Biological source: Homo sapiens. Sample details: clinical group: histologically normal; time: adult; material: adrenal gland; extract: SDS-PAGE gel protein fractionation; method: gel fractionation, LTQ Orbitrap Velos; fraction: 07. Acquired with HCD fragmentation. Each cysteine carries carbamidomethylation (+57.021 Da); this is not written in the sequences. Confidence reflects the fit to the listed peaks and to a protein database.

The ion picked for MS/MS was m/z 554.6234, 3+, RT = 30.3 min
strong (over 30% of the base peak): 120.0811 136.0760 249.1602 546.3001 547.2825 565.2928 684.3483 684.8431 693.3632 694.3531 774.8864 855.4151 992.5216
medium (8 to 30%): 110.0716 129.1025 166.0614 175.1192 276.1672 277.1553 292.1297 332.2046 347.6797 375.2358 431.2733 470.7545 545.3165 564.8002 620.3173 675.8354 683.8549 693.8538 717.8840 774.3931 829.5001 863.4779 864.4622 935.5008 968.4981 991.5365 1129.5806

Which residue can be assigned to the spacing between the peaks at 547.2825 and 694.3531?
Between the peaks lies a gap of 147.0706, matching phenylalanine (F), for which the residue mass is 147.0684.

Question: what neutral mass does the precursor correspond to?
1660.848 Da [(m/z − 1.00728) × 3].

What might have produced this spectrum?
LYQQHGAGLFDVTRG
Estimated confidence: firm, 99%

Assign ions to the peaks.
547.2825 [y5], 694.3531 [y6], 347.6797 [y6^2+], 864.4622 [y8], 935.5008 [y9], 992.5216 [y10], 1129.5806 [y11], 565.2928 [y11^2+], 774.8864 [y14^2+], 277.1553 [b2], 855.4151 [b8], 968.4981 [b9], 620.3173 [y12-18^2+], 684.3483 [y13-18^2+], 684.8431 [y13-17^2+], 249.1602 [a2], 292.1297 [internal-YQ], 110.0716 [imm H], 120.0811 [imm F], 136.0760 [imm Y]

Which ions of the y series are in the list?
y5, y6, y8, y9, y10, y11 and y14.

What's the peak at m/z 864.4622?
It is y8 at m/z 864.4622: the last 8 residues (GLFDVTRG), charge 1+.

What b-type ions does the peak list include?
b2, b8 and b9.